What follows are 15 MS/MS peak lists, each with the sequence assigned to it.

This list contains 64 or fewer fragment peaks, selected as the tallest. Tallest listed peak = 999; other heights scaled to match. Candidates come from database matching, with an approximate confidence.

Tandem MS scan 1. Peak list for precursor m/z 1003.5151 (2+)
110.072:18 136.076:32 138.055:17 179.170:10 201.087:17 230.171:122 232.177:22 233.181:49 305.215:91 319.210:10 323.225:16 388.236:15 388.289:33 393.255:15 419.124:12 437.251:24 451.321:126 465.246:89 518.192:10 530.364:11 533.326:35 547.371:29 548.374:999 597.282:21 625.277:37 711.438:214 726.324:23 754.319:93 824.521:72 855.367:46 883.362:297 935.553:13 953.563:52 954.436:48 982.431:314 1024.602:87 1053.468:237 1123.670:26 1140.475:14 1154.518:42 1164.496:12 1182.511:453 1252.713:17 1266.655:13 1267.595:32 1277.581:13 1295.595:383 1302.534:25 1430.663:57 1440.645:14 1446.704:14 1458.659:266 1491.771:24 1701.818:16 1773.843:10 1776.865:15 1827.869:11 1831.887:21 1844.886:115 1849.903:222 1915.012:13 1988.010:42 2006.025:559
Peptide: (tmtpro)-C(cam)C(cam)EEVAELYPK(tmtpro) 99%
Matched intensity: 84% | Cleavages seen: 10 of 10 | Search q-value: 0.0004 | Residues the ladder does not order: none
Fragment annotation:
* 136.076 = imm. Y
* 201.087 = internal-AE
* 305.215 = cleaved tag
* 419.124 = internal-C(cam)EE
* 437.251 = a1
* 451.321 = y1
* 465.246 = b1
* 518.192 = internal-C(cam)EEV
* 530.364 = y2-H2O
* 548.374 = y2
* 597.282 = a2
* 625.277 = b2
* 711.438 = y3
* 726.324 = a3
* 754.319 = b3
* 824.521 = y4
* 855.367 = a4
* 883.362 = b4
* 935.553 = y5-H2O
* 953.563 = y5
* 954.436 = a5
* 982.431 = b5
* 1024.602 = y6
* 1053.468 = b6
* 1123.670 = y7
* 1154.518 = a7
* 1164.496 = b7-H2O
* 1182.511 = b7
* 1252.713 = y8
* 1267.595 = a8
* 1277.581 = b8-H2O
* 1295.595 = b8
* 1430.663 = a9
* 1440.645 = b9-H2O
* 1458.659 = b9
* 2006.025 = prec

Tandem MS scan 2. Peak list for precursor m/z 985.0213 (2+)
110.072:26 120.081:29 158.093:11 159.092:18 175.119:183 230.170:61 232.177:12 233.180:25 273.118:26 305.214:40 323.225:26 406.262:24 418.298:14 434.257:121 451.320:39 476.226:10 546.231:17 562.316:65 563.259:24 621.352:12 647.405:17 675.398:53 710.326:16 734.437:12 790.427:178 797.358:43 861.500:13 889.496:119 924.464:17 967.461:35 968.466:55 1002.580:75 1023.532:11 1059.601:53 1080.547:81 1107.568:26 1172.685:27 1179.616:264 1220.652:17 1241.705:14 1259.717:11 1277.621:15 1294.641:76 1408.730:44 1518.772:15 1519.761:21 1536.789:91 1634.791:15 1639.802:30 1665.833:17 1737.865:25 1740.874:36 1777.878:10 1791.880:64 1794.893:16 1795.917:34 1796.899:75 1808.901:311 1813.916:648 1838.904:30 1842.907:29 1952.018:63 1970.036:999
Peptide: (tmtpro)-EQLDVIGLSFSWDR 99%
Matched intensity: 37% | Cleavages seen: 12 of 13 | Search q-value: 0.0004 | Residues the ladder does not order: W12-D13
Fragment annotation:
* 120.081 = imm. F
* 158.093 = y1-NH3
* 159.092 = imm. W
* 175.119 = y1
* 273.118 = y2-NH3
* 305.214 = cleaved tag
* 406.262 = a1
* 434.257 = b1
* 476.226 = y3
* 546.231 = y4-NH3
* 562.316 = b2
* 563.259 = y4
* 647.405 = a3
* 675.398 = b3
* 710.326 = y5
* 790.427 = b4
* 797.358 = y6
* 861.500 = a5
* 889.496 = b5
* 967.461 = y8
* 1002.580 = b6
* 1059.601 = b7
* 1080.547 = y9
* 1172.685 = b8
* 1179.616 = y10
* 1241.705 = b9-H2O
* 1259.717 = b9
* 1277.621 = y11-NH3
* 1294.641 = y11
* 1518.772 = y13-NH3

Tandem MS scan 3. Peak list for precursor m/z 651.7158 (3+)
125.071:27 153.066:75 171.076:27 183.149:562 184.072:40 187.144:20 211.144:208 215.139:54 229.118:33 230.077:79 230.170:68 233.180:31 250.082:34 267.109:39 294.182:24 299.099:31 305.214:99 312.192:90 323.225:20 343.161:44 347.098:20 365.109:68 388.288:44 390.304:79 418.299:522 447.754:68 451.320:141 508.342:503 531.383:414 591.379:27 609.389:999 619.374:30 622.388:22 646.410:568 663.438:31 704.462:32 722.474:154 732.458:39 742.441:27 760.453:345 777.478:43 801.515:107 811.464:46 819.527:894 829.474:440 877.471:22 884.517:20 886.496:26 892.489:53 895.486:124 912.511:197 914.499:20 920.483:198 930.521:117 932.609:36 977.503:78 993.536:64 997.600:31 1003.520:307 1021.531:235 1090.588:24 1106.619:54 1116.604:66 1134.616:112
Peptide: (tmtpro)-ILDNC(cam)TLPITGK(tmtpro) 99%
Matched intensity: 79% | Cleavages seen: 11 of 11 | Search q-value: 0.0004 | Residues the ladder does not order: none
Fragment annotation:
* 183.149 = internal-LP-CO
* 187.144 = internal-TL-CO
* 211.144 = internal-LP
* 215.139 = internal-TL
* 229.118 = internal-LD
* 230.077 = internal-DN
* 294.182 = internal-TLP-H2O
* 305.214 = cleaved tag
* 312.192 = internal-TLP
* 343.161 = internal-LDN
* 390.304 = a1
* 418.299 = b1
* 451.320 = y1
* 508.342 = y2
* 531.383 = b2
* 591.379 = y3-H2O
* 609.389 = y3
* 646.410 = b3
* 704.462 = y4-H2O
* 722.474 = y4
* 732.458 = a4
* 742.441 = b4-H2O
* 760.453 = b4
* 801.515 = y5-H2O
* 819.527 = y5
* 892.489 = a5
* 920.483 = b5
* 932.609 = y6
* 993.536 = a6
* 1003.520 = b6-H2O
* 1021.531 = b6
* 1106.619 = a7
* 1116.604 = b7-H2O
* 1134.616 = b7

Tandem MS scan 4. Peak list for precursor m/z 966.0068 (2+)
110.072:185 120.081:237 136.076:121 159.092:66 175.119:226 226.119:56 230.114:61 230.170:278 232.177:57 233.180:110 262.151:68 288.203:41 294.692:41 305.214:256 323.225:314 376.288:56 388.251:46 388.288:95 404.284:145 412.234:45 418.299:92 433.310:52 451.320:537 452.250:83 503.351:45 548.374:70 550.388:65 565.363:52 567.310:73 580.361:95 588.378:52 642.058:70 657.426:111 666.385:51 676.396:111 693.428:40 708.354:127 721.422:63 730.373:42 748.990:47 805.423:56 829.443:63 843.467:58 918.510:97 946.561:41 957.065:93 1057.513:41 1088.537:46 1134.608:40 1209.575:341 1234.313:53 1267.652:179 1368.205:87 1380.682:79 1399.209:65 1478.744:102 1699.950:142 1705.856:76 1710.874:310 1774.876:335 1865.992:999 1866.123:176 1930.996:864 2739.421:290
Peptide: (tmtpro)-FDYVMQFMNK(tmtpro) 90%
Matched intensity: 27% | Cleavages seen: 6 of 9 | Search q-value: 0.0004 | Residues the ladder does not order: F1-D2, M5-Q6, F7-M8
Fragment annotation:
* 120.081 = imm. F
* 136.076 = imm. Y
* 305.214 = cleaved tag
* 433.310 = y1-H2O
* 451.320 = y1
* 565.363 = y2
* 567.310 = b2
* 730.373 = b3
* 829.443 = b4
* 843.467 = y4
* 1088.537 = b6
* 1930.996 = prec

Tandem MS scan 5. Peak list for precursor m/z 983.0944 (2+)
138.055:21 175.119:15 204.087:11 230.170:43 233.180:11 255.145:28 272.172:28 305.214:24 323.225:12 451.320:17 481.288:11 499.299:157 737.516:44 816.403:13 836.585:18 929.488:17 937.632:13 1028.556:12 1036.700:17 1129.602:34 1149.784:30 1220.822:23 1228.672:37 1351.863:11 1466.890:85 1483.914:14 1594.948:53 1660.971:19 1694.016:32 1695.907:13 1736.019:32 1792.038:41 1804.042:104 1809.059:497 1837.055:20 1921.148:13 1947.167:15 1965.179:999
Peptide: (tmtpro)-K(tmtpro)VTVLAMDQVPR 99%
Matched intensity: 66% | Cleavages seen: 11 of 11 | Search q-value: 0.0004 | Residues the ladder does not order: none
Fragment annotation:
* 175.119 = y1
* 255.145 = y2-NH3
* 272.172 = y2
* 305.214 = cleaved tag
* 481.288 = y4-H2O
* 499.299 = y4
* 737.516 = b1
* 816.403 = y7
* 836.585 = b2
* 929.488 = y8
* 937.632 = b3
* 1028.556 = y9
* 1036.700 = b4
* 1129.602 = y10
* 1149.784 = b5
* 1220.822 = b6
* 1228.672 = y11
* 1351.863 = b7
* 1466.890 = b8
* 1594.948 = b9
* 1694.016 = b10
* 1965.179 = prec

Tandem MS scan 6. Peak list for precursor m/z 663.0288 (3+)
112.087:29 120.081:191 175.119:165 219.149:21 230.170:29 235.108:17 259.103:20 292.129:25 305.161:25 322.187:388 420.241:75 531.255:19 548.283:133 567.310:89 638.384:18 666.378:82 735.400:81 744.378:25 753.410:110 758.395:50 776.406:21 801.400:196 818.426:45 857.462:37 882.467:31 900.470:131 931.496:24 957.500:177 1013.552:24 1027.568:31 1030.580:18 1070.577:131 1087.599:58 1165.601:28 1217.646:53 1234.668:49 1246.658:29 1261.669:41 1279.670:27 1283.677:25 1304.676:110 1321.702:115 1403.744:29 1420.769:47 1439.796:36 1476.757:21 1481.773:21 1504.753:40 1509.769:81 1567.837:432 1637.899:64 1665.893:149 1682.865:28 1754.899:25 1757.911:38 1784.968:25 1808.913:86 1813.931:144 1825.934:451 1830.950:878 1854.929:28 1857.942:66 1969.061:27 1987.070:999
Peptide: (tmtpro)-DFVSFGLVGGRPEFR 99%
Matched intensity: 63% | Cleavages seen: 11 of 14 | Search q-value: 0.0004 | Residues the ladder does not order: G9-R11, P12-E13
Fragment annotation:
* 112.087 = imm. R-NH3
* 120.081 = imm. F
* 175.119 = y1
* 235.108 = internal-SF
* 292.129 = internal-SFG
* 305.161 = y2-NH3
* 322.187 = y2
* 420.241 = b1
* 531.255 = y4-NH3
* 548.283 = y4
* 567.310 = b2
* 638.384 = a3
* 666.378 = b3
* 735.400 = b4-H2O
* 744.378 = y6-NH3
* 753.410 = b4
* 801.400 = y7-NH3
* 818.426 = y7
* 882.467 = b5-H2O
* 957.500 = b6
* 1013.552 = y9-NH3
* 1030.580 = y9
* 1070.577 = b7
* 1087.599 = y10
* 1217.646 = y11-NH3
* 1234.668 = y11
* 1304.676 = y12-NH3
* 1321.702 = y12
* 1403.744 = y13-NH3
* 1420.769 = y13
* 1439.796 = b11
* 1567.837 = y14
* 1637.899 = a13
* 1665.893 = b13
* 1987.070 = prec

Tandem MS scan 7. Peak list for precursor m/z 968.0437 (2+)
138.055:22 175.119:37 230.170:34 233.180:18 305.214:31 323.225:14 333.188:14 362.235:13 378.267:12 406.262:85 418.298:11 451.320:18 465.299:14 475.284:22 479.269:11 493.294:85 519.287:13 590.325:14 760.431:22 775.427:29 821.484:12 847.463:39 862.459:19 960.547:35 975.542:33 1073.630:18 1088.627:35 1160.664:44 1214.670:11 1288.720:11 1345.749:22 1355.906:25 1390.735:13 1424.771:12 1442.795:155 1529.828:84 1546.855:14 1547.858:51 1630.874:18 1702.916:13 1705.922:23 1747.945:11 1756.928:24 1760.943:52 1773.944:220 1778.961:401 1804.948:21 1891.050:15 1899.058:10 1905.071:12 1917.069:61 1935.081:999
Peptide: (tmtpro)-TSPGQSLLSGLASVSAR 99%
Matched intensity: 61% | Cleavages seen: 12 of 16 | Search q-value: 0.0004 | Residues the ladder does not order: P3-G4, G10-L11, S13-V14, S15-A16
Fragment annotation:
* 175.119 = y1
* 305.214 = cleaved tag
* 333.188 = y3
* 378.267 = a1
* 406.262 = b1
* 465.299 = a2
* 475.284 = b2-H2O
* 493.294 = b2
* 519.287 = y5
* 590.325 = y6
* 760.431 = y8
* 775.427 = b5
* 847.463 = y9
* 862.459 = b6
* 960.547 = y10
* 975.542 = b7
* 1073.630 = y11
* 1088.627 = b8
* 1160.664 = y12
* 1214.670 = b10-H2O
* 1288.720 = y13
* 1442.795 = y15
* 1529.828 = y16
* 1935.081 = prec

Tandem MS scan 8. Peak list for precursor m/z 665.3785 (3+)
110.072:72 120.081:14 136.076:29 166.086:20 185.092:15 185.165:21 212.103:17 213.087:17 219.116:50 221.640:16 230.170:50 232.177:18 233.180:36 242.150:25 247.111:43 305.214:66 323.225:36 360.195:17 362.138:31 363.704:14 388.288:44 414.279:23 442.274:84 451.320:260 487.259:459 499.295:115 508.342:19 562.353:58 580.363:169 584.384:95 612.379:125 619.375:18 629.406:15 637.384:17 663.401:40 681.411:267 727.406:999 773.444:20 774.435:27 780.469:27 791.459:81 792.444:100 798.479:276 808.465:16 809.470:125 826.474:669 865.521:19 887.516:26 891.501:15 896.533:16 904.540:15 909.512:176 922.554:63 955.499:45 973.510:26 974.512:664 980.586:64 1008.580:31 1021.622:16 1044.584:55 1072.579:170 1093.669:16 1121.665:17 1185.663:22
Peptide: (tmtpro)-HGIDVM(ox)VLQTEK(tmtpro) 99%
Matched intensity: 79% | Cleavages seen: 11 of 11 | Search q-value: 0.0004 | Residues the ladder does not order: none
Fragment annotation:
* 110.072 = imm. H
* 219.116 = internal-VM(ox)-CO
* 221.640 = b1++
* 242.150 = internal-LQ
* 247.111 = internal-VM(ox)
* 305.214 = cleaved tag
* 360.195 = internal-M(ox)VL
* 362.138 = internal-DVM(ox)
* 414.279 = a1
* 442.274 = b1
* 451.320 = y1
* 487.259 = b6++
* 499.295 = b2
* 562.353 = y2-H2O
* 580.363 = y2
* 584.384 = a3
* 612.379 = b3
* 663.401 = y3-H2O
* 681.411 = y3
* 727.406 = b4
* 791.459 = y4-H2O
* 792.444 = y4-NH3
* 798.479 = a5
* 808.465 = b5-H2O
* 809.470 = y4
* 826.474 = b5
* 904.540 = y5-H2O
* 909.512 = b6-CH4SO
* 922.554 = y5
* 955.499 = b6-H2O
* 973.510 = b6
* 1008.580 = b7-CH4SO
* 1021.622 = y6
* 1044.584 = a7
* 1072.579 = b7
* 1121.665 = b8-CH4SO
* 1185.663 = b8

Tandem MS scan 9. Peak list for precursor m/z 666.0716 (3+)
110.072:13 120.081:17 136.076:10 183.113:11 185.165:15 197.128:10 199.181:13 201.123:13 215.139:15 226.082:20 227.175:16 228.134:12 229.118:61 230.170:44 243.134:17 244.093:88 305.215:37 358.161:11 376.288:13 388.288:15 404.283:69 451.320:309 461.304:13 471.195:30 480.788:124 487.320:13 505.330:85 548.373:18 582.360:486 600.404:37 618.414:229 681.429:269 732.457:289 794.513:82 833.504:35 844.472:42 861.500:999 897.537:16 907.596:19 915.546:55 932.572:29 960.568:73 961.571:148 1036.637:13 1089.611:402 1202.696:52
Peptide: (tmtpro)-VTINEVELLVMK(tmtpro) 99%
Matched intensity: 88% | Cleavages seen: 11 of 11 | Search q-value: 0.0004 | Residues the ladder does not order: none
Fragment annotation:
* 197.128 = internal-TI-H2O
* 199.181 = internal-LL-CO
* 201.123 = internal-EV-CO
* 215.139 = internal-TI
* 226.082 = internal-NE-H2O
* 227.175 = internal-LL
* 228.134 = internal-IN
* 229.118 = internal-EV
* 243.134 = internal-EL
* 244.093 = internal-NE
* 305.215 = cleaved tag
* 358.161 = internal-EVE
* 376.288 = a1
* 404.283 = b1
* 451.320 = y1
* 487.320 = b2-H2O
* 505.330 = b2
* 582.360 = y2
* 600.404 = b3-H2O
* 618.414 = b3
* 681.429 = y3
* 732.457 = b4
* 794.513 = y4
* 833.504 = a5
* 844.472 = b5-NH3
* 861.500 = b5
* 907.596 = y5
* 932.572 = a6
* 960.568 = b6
* 1036.637 = y6
* 1089.611 = b7
* 1202.696 = b8

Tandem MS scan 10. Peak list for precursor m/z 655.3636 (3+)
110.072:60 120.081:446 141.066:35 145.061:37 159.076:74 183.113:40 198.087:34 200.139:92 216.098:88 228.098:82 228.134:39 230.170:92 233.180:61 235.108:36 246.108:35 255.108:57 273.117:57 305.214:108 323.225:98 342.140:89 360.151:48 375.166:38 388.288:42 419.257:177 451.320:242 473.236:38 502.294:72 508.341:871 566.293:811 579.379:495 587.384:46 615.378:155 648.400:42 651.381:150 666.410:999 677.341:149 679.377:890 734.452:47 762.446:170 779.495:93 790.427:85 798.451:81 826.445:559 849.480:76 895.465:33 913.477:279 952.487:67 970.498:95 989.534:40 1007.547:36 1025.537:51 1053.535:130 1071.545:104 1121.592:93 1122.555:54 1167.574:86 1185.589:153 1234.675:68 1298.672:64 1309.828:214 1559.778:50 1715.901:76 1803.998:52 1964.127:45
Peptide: (tmtpro)-NM(ox)LFSGTNISAGK(tmtpro) 99%
Matched intensity: 85% | Cleavages seen: 12 of 12 | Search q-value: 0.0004 | Residues the ladder does not order: none
Fragment annotation:
* 120.081 = imm. F
* 141.066 = internal-GT-H2O
* 145.061 = internal-SG
* 159.076 = internal-GT
* 198.087 = internal-TN-H2O
* 200.139 = internal-NI-CO
* 216.098 = internal-TN
* 228.098 = internal-SGT-H2O
* 228.134 = internal-NI
* 235.108 = internal-FS
* 246.108 = internal-SGT
* 255.108 = internal-GTN-H2O
* 273.117 = internal-GTN
* 305.214 = cleaved tag
* 360.151 = internal-SGTN
* 419.257 = b1
* 451.320 = y1
* 502.294 = b2-CH4SO
* 508.341 = y2
* 566.293 = b2
* 579.379 = y3
* 615.378 = b3-CH4SO
* 648.400 = y4-H2O
* 651.381 = a3
* 666.410 = y4
* 679.377 = b3
* 762.446 = b4-CH4SO
* 779.495 = y5
* 798.451 = a4
* 826.445 = b4
* 849.480 = b5-CH4SO
* 895.465 = b5-H2O
* 913.477 = b5
* 952.487 = b6-H2O
* 970.498 = b6
* 1007.547 = b7-CH4SO
* 1053.535 = b7-H2O
* 1071.545 = b7
* 1121.592 = b8-CH4SO
* 1167.574 = b8-H2O
* 1185.589 = b8
* 1234.675 = b9-CH4SO
* 1298.672 = b9

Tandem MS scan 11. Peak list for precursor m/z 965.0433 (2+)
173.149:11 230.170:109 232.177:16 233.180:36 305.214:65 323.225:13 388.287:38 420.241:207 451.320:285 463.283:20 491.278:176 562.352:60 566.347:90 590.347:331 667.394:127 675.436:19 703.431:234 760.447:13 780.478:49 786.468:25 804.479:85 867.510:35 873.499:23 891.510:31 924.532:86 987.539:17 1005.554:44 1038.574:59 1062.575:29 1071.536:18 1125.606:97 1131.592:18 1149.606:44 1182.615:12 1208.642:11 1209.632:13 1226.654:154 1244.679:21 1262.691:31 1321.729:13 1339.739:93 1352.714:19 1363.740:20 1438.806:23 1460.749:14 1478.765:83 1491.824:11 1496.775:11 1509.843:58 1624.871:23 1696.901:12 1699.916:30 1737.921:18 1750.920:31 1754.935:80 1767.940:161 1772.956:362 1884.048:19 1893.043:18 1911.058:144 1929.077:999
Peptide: (tmtpro)-DAVITSNGSLTDK(tmtpro) 99%
Matched intensity: 76% | Cleavages seen: 12 of 12 | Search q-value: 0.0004 | Residues the ladder does not order: none
Fragment annotation:
* 305.214 = cleaved tag
* 420.241 = b1
* 451.320 = y1
* 463.283 = a2
* 491.278 = b2
* 562.352 = a3
* 566.347 = y2
* 590.347 = b3
* 667.394 = y3
* 675.436 = a4
* 703.431 = b4
* 780.478 = y4
* 786.468 = b5-H2O
* 804.479 = b5
* 867.510 = y5
* 873.499 = b6-H2O
* 891.510 = b6
* 924.532 = y6
* 987.539 = b7-H2O
* 1005.554 = b7
* 1038.574 = y7
* 1062.575 = b8
* 1125.606 = y8
* 1131.592 = b9-H2O
* 1149.606 = b9
* 1208.642 = y9-H2O
* 1209.632 = y9-NH3
* 1226.654 = y9
* 1244.679 = b10-H2O
* 1262.691 = b10
* 1321.729 = y10-H2O
* 1339.739 = y10
* 1363.740 = b11
* 1438.806 = y11
* 1460.749 = b12-H2O
* 1478.765 = b12
* 1491.824 = y12-H2O
* 1509.843 = y12
* 1929.077 = prec

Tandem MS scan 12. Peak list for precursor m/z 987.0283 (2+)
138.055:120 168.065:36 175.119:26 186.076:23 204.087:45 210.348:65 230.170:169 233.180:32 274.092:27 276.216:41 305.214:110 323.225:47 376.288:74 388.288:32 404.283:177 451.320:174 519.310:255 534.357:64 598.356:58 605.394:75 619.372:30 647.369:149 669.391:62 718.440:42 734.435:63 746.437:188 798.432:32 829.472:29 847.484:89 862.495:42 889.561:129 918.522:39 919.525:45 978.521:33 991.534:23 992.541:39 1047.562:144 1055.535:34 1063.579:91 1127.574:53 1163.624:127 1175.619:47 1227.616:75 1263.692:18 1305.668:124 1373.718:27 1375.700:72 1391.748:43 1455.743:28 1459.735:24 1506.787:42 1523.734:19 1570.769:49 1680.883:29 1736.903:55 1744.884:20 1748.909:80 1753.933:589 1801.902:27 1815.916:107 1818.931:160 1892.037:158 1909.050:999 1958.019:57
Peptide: (tmtpro)-VDQVTAEQEAM(ox)K(tmtpro) 99%
Matched intensity: 39% | Cleavages seen: 11 of 11 | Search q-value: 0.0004 | Residues the ladder does not order: none
Fragment annotation:
* 305.214 = cleaved tag
* 376.288 = a1
* 404.283 = b1
* 451.320 = y1
* 519.310 = b2
* 534.357 = y2-CH4SO
* 598.356 = y2
* 605.394 = y3-CH4SO
* 619.372 = a3
* 647.369 = b3
* 669.391 = y3
* 718.440 = a4
* 734.435 = y4-CH4SO
* 746.437 = b4
* 798.432 = y4
* 829.472 = b5-H2O
* 847.484 = b5
* 862.495 = y5-CH4SO
* 918.522 = b6
* 919.525 = b6 isotope
* 978.521 = prec-NH3++
* 991.534 = y6-CH4SO
* 1047.562 = b7
* 1055.535 = y6
* 1163.624 = y8-CH4SO
* 1175.619 = b8
* 1227.616 = y8
* 1375.700 = b10

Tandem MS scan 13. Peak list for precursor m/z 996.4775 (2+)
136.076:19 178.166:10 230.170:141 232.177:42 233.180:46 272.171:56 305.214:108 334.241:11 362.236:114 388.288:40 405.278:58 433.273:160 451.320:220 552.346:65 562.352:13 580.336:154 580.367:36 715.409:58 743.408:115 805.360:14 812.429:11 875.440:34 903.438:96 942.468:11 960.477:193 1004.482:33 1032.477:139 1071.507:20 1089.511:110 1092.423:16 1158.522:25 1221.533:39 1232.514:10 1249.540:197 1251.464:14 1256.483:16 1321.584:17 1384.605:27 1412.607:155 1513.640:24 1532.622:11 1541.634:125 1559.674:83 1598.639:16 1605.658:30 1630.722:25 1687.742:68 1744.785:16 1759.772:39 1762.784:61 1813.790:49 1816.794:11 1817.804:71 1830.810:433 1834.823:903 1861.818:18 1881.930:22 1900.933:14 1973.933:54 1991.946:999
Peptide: (tmtpro)-GAFYC(cam)EGC(cam)YEK(tmtpro) 99%
Matched intensity: 60% | Cleavages seen: 10 of 10 | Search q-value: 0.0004 | Residues the ladder does not order: none
Fragment annotation:
* 136.076 = imm. Y
* 305.214 = cleaved tag
* 334.241 = a1
* 362.236 = b1
* 405.278 = a2
* 433.273 = b2
* 451.320 = y1
* 552.346 = a3
* 562.352 = y2-H2O
* 580.336 = b3
* 580.367 = y2
* 715.409 = a4
* 743.408 = b4
* 875.440 = a5
* 903.438 = b5
* 942.468 = y5-H2O
* 960.477 = y5
* 1004.482 = a6
* 1032.477 = b6
* 1071.507 = b7-H2O
* 1089.511 = b7
* 1221.533 = a8
* 1232.514 = y7-NH3
* 1249.540 = b8
* 1384.605 = a9
* 1412.607 = b9
* 1513.640 = a10
* 1541.634 = b10
* 1559.674 = y9
* 1630.722 = y10
* 1991.946 = prec

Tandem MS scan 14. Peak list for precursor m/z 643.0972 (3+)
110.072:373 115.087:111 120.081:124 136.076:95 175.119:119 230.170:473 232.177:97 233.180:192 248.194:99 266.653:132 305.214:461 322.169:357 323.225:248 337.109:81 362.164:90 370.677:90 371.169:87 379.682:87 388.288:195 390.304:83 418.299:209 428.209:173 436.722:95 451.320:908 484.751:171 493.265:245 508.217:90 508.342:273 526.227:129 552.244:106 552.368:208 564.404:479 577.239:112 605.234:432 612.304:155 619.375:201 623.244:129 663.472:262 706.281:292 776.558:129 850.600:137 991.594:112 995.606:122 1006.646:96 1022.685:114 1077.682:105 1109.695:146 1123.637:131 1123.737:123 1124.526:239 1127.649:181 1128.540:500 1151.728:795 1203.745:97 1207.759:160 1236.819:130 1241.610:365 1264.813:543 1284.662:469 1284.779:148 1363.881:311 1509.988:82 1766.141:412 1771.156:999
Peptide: (tmtpro)-LK(tmtpro)ATEIVLK(tmtpro) 99%
Matched intensity: 33% | Cleavages seen: 8 of 8 | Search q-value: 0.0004 | Residues the ladder does not order: none
Fragment annotation:
* 305.214 = cleaved tag
* 390.304 = a1
* 418.299 = b1
* 451.320 = y1
* 564.404 = y2
* 663.472 = y3
* 776.558 = y4
* 850.600 = b2
* 1006.646 = y6
* 1022.685 = b4
* 1077.682 = y7
* 1123.737 = a5
* 1151.728 = b5
* 1236.819 = a6
* 1264.813 = b6
* 1363.881 = b7
* 1509.988 = y8

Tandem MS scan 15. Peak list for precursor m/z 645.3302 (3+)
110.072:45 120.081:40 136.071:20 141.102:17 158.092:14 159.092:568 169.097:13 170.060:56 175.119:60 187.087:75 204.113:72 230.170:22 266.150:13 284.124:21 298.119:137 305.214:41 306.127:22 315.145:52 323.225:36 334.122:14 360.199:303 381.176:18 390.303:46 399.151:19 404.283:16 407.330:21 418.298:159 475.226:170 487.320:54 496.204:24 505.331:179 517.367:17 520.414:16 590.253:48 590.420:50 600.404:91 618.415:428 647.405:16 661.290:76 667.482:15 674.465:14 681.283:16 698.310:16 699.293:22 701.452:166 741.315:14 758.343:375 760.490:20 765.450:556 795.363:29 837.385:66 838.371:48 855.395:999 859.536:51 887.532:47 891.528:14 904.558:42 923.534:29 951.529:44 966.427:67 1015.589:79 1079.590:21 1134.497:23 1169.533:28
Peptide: (tmtpro)-ISLM(ox)WQPPADDGGAR 99%
Matched intensity: 86% | Cleavages seen: 12 of 14 | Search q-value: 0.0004 | Residues the ladder does not order: G12-A14
Fragment annotation:
* 141.102 = internal-PA-CO
* 158.092 = y1-NH3
* 159.092 = imm. W
* 169.097 = internal-PA
* 175.119 = y1
* 266.150 = internal-PPA
* 284.124 = internal-PAD
* 305.214 = cleaved tag
* 306.127 = internal-M(ox)W-CO
* 315.145 = internal-WQ
* 334.122 = internal-M(ox)W
* 360.199 = y4
* 381.176 = internal-PPAD
* 390.303 = a1
* 399.151 = internal-PADD
* 418.298 = b1
* 475.226 = y5
* 487.320 = b2-H2O
* 496.204 = internal-PPADD
* 505.331 = b2
* 590.253 = y6
* 590.420 = a3
* 600.404 = b3-H2O
* 618.415 = b3
* 661.290 = y7
* 701.452 = b4-CH4SO
* 741.315 = y8-NH3
* 758.343 = y8
* 765.450 = b4
* 837.385 = y9-H2O
* 838.371 = y9-NH3
* 855.395 = y9
* 887.532 = b5-CH4SO
* 923.534 = a5
* 951.529 = b5
* 966.427 = y10-NH3
* 1015.589 = b6-CH4SO
* 1079.590 = b6
* 1169.533 = y11

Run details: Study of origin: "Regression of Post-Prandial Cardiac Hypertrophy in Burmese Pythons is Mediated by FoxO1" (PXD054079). Organism of origin: Python bivittatus. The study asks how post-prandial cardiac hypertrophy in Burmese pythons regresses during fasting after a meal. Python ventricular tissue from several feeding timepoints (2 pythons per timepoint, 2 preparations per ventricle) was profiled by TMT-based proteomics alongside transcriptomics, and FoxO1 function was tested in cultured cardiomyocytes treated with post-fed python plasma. enzyme=trypsin. Acquired on Q Exactive HF-X. Processing: isotope clusters collapsed and converted to charge 1; other peaks left as measured.